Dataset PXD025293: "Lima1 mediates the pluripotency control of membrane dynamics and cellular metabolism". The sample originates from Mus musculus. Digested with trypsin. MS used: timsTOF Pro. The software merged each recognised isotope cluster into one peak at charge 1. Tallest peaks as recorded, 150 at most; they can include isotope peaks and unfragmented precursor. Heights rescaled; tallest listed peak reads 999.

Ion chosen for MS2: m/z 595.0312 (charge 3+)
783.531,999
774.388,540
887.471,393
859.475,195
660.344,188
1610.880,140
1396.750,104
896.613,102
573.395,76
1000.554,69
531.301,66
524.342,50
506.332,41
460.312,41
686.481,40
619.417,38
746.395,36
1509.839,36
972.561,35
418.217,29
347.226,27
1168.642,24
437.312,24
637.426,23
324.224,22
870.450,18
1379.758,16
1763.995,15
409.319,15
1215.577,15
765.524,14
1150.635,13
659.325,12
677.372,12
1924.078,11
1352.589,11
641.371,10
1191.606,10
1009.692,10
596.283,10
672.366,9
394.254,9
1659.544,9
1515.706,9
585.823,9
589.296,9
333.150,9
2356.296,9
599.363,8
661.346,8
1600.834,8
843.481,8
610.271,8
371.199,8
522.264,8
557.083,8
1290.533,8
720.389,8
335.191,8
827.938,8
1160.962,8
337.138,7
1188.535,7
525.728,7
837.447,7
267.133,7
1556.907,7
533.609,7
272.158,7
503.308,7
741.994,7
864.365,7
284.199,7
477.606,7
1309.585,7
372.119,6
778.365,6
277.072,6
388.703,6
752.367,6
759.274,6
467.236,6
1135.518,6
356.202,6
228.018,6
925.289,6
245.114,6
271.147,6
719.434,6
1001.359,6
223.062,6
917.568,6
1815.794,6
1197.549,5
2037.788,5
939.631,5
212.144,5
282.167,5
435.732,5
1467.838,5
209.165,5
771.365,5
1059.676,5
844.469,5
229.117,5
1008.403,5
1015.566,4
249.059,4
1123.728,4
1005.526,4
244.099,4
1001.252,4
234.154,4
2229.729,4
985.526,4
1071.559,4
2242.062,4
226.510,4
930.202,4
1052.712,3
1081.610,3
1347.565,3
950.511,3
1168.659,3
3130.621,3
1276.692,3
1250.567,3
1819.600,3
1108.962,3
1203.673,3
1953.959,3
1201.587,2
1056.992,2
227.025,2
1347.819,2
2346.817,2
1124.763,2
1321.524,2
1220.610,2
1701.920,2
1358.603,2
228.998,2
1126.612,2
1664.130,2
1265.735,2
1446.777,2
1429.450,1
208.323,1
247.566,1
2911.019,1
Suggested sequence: RNFIENIIPIIISLK
Confidence: 99%
PTMs: none | Calculated monoisotopic mass: 1782.0767 Da | Precursor error: -2.8 ppm | From protein: Condensin-2 complex subunit D3 (Ncapd3, Q6ZQK0) | Protein's organism: Mus musculus | Observed mass: 1782.072 Da | Stretches of unproven order: R1-N2, S13-K15
Fragment matches: b2 271.147, y3 347.226, b3 418.217, internal IIPI 437.312, y4 460.312, a4 503.308, internal PIIIS 524.342, b4 531.301, y5 573.395, internal PIIISL 637.426, b5 660.344, b5 M+1 661.346, y6 686.481, a6 746.395, y7-H2O 765.524, b6 774.388, y7 783.531, a7 859.475, b7-NH3 870.450, b7 887.471, y8 896.613, a8 972.561, b8 1000.554, y9 1009.692, y10 1123.728